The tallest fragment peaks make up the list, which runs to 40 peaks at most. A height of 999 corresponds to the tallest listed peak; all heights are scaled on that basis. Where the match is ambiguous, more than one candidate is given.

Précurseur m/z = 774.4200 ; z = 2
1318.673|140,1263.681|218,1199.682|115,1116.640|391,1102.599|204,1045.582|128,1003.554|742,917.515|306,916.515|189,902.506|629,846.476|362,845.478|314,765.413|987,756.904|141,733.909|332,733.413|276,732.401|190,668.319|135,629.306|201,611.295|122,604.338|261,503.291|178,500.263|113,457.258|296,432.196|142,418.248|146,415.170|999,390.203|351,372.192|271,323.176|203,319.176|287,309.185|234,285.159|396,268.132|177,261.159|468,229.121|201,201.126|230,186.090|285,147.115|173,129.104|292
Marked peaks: b4-NH3+ 415.170; parent-H2O++ 765.413; y9+ 1003.554; y8+ 902.506; y2+ 261.159; b3+ 285.159; y10+ 1116.640; y3+ 390.203; y7+ 845.478; y1-H2O+ 129.104; b2+ 186.090; y3-H2O+ 372.192; y5+ 604.338; y11+ 1263.681; b6-NH3+ 629.306; y6+ 732.401; y4+ 503.291; b3-NH3+ 268.132; y1+ 147.115; b4+ 432.196; y11-CH4SO+ 1199.682
Match: QGVM(ox)LTGLQTIENK
Confidence: very high
Modified residues: oxidation on M4
Calculated mass: 1546.8025 Da
Error: +14.8 ppm
From protein: dextransucrase (KIJ07_01180, A0ABS7V231)
Residues: 230-243
Organism: Leuconostoc gelidum
Observed mass: 1546.825 Da
Order taken from the database: Q1-G2

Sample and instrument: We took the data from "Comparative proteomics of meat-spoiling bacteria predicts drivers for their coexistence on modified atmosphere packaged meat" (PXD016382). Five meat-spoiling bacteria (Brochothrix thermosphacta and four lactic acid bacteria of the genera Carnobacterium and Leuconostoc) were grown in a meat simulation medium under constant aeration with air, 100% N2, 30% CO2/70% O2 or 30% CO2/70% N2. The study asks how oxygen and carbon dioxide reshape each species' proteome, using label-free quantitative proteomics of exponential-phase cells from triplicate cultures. Sample details: material: bacterial cells; medium: meat simulation medium; time: exponential growth phase. Enzyme: trypsin. Instrument: Q Exactive HF-X, HCD.